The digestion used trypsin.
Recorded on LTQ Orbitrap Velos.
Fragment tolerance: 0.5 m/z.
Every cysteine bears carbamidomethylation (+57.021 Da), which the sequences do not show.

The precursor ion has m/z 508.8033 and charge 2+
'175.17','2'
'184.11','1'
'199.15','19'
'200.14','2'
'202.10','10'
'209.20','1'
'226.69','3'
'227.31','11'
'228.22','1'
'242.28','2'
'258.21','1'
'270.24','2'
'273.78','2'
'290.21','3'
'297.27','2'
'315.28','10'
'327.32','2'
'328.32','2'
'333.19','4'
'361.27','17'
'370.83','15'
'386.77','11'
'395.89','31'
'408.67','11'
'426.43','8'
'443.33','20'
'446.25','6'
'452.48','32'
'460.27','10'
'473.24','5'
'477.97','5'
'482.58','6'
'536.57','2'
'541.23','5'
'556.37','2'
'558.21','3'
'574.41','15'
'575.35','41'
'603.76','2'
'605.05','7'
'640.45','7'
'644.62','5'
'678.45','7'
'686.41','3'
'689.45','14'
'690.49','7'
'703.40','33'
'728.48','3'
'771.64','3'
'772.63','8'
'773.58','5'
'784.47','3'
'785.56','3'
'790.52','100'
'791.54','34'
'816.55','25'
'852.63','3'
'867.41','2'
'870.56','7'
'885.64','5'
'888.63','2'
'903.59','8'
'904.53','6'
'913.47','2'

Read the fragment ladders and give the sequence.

Precursor (2+) at m/z 508.8033: neutral mass 1015.592 Da.

y fragments, read from the C-terminus, starting with one water and one proton (19.018):
y? 333.19: +314.17 = perhaps K/Q + W (order unknown)
y? 446.25: +113.06 = L/I
y? 574.41: +128.16 = K/Q
y? 689.45: +115.04 = D
y? 790.52: +101.07 = T
y? 903.59: +113.07 = L/I
Taking the last y ion from MH+ leaves 113.01 = L/I

b-ion series, N-terminus onward, starting at 1.007 (a proton):
b2 227.31: +226.30 = perhaps E + P, or L/I + L/I (order unknown)
b3 328.32: +101.01 = T
b4 443.33: +115.01 = D
b? 870.56: +427.23 = an open gap
Last b ion to whole peptide (MH+, less water): 128.03 = K/Q

The complement of y 333.19 lies 186.14 from b 870.56: perhaps W, or A + D, or E + G, or S + V (order unknown)

That gives LLTD(K/Q)L(186.14 Da)(K/Q); these steps do not settle the rest. Read L as L or I.

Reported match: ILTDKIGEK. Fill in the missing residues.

The gap of 186.14 is GE, calculated 186.064.
The peptide's calculated mass is 1015.591 Da.

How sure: 99%
Marked peaks: 790.52 = y7, 791.54 = y7 13C, 452.48 = y8²⁺, 395.89 = y7²⁺, 443.33 = b4, 199.15 = a2, 574.41 = y5, 689.45 = y6, 386.77 = y7-H2O²⁺, 227.31 = b2, 315.28 = y3-H2O, 903.59 = y8, 690.49 = y6 13C, 870.56 = b8, 446.25 = y4, 885.64 = y8-H2O, 333.19 = y3, 852.63 = b8-H2O, 328.32 = b3, 556.37 = y5-H2O, 209.20 = b2-H2O